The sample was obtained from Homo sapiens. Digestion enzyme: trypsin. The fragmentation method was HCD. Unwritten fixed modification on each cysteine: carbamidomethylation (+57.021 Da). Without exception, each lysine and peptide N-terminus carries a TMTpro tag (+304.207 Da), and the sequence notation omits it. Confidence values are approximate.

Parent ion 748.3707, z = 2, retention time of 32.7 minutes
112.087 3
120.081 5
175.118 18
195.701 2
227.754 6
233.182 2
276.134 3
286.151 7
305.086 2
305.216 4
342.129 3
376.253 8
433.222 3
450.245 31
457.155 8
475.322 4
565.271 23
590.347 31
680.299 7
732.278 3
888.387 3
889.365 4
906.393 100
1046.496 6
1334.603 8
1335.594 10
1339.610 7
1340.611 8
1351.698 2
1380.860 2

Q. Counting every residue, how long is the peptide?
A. 10 residues long.

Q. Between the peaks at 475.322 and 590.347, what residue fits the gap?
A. The residue matching the gap of 115.025 is aspartate (D), residue mass 115.027.

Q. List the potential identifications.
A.
  AVDPEDDFQR	very strong, 99%

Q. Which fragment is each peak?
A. 175.118 = y1; 450.245 = y3; 565.271 = y4; 680.299 = y5; 906.393 = y7; 376.253 = b1; 475.322 = b2; 590.347 = b3; 1046.496 = b7; 286.151 = y2-NH3; 433.222 = y3-NH3; 888.387 = y7-H2O; 889.365 = y7-NH3; 276.134 = int. FQ; 342.129 = int. DPE; 457.155 = int. DPED; 732.278 = int. PEDDFQ; 112.087 = Imm-R-NH3; 120.081 = Imm-F; 305.216 = whole tag

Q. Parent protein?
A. Probable rRNA-processing protein EBP2 (EBNA1BP2, Q99848), residues 95 to 104.

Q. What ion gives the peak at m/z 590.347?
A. The signal at m/z 590.347 corresponds to b3, namely the first 3 residues (AVD), charge 1+.

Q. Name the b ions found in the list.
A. b1, b2, b3 and b7.